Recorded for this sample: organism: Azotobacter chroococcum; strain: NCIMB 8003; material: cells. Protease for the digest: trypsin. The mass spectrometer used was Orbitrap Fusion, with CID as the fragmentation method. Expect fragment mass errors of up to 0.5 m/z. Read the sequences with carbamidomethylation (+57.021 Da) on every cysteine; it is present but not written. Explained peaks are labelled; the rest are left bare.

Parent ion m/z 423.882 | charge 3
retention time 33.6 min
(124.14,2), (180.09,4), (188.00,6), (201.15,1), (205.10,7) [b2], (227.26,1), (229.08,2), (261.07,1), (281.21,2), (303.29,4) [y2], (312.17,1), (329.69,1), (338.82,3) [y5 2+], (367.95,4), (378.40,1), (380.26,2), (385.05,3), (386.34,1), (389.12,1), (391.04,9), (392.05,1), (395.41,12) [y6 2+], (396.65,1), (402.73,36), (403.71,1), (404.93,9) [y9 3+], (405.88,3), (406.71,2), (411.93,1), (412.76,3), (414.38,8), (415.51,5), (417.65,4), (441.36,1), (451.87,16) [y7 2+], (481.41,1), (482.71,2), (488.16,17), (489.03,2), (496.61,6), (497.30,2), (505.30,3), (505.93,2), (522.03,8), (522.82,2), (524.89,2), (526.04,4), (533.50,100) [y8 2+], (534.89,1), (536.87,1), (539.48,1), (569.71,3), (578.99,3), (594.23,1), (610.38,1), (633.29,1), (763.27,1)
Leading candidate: GM[Oxidation]YLLEEDKR (95%)
Modified residues: oxidation on M2
Chemical formula: C54H88N14O19S
Calculated monoisotopic mass: 1268.6071 Da
Intensity explained: 46%
Backbone bonds with an ion: 6 of 9
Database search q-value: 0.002
Order not shown by the fragments: E6-D8, K9-R10